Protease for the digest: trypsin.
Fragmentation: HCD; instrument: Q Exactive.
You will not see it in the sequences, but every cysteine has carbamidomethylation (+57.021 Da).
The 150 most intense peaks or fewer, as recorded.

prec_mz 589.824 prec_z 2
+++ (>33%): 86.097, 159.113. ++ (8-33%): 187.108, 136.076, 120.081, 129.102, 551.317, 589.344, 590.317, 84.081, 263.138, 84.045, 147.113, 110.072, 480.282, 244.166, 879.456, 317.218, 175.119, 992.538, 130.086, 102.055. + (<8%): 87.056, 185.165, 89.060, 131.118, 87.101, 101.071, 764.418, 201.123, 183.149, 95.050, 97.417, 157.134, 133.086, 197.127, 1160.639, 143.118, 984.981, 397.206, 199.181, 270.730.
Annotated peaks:
y1: 147.113
y3: 317.218
y4: 480.282
y5: 551.317
y8: 879.456
y9: 992.538
b2: 187.108
y1-H2O: 129.102
y1-NH3: 130.086
b4-H2O: 397.206
a2: 159.113
Imm-K-NH3: 84.081
Imm-L/I: 86.097
Imm-N: 87.056
Imm-Y: 136.076
Imm-L/I+i: 87.101
Proposed peptide: SVLDNVAYGLK
Est. probability: 99%
Formula: C53H87N13O17 | Backbone bonds with an ion: 6 of 10 | Observed mass: 1177.633 Da | Residues the ladder does not order: S1-V2, D4-V6, G9-L10